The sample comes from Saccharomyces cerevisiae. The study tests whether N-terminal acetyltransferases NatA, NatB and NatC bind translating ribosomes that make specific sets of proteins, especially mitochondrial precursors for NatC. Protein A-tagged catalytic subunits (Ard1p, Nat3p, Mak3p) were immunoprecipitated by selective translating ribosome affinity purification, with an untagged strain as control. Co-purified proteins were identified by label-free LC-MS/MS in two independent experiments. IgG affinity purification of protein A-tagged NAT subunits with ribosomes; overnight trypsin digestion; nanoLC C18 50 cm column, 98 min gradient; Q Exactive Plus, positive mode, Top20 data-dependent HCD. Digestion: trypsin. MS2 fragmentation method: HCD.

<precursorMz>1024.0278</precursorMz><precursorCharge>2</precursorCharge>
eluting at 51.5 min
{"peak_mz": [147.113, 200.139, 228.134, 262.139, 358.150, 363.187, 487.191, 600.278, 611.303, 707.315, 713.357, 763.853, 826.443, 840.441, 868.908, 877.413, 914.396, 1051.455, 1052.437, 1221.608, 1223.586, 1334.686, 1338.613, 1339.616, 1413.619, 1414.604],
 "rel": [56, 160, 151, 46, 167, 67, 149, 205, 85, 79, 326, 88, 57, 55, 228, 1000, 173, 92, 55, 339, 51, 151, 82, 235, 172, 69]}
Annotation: y1 +K at 147.113 | y11 at 1221.608 | y11++ at 611.303 | y12 +I at 1334.686 | b3 +YGH at 358.150 | b4 +E at 487.191 | b5 +L at 600.278 | b6 +I at 713.357 | b7 +I at 826.443
Putative IDs:
#1 YGHELIIPEESMSSITLK (0.90)
Modified residues: none | Formula: C91H147N21O30S | Calculated monoisotopic mass: 2046.0343 Da | Precursor error: +3.3 ppm | Explained intensity: 35% | Bonds covered: 6 of 17 | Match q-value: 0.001 | Protein's organism: Saccharomyces cerevisiae | Observed mass: 2046.041 Da | Residues the ladder does not order: Y1-H3, P8-L17